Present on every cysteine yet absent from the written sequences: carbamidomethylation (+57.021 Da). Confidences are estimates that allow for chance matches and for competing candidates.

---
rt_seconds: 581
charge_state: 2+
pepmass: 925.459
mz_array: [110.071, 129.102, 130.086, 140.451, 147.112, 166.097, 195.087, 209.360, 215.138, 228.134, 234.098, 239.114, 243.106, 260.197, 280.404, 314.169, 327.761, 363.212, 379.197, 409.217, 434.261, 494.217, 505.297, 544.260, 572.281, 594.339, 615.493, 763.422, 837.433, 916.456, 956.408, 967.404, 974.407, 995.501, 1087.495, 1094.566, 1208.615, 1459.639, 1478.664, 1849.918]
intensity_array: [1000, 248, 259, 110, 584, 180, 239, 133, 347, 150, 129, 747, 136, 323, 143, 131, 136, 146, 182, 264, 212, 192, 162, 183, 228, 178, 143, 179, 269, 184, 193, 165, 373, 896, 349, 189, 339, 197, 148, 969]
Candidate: HTGLYCNQLSSTDLLK
Confidence: very likely, 90%
Alternative assignments: none
Explained intensity: 57% | Bonds covered: 7 of 15 | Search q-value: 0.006
Assigned peaks:
immonium H: 110.071
precursor: 1849.918
b2: 239.114
y1: 147.112
b8: 974.407
b9: 1087.495
y2: 260.197
b4: 409.217
y1-NH3: 130.086
y1-H2O: 129.102
b5: 572.281
b13-H2O: 1459.639
b8-H2O: 956.408
precursor-H2O++: 916.456
b9++: 544.260
y7: 763.422
internal NQ: 243.106

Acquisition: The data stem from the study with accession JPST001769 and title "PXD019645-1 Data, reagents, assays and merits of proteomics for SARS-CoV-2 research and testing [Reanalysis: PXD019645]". Enzymatic digestion was performed using trypsin. Recorded on Orbitrap Fusion Lumos.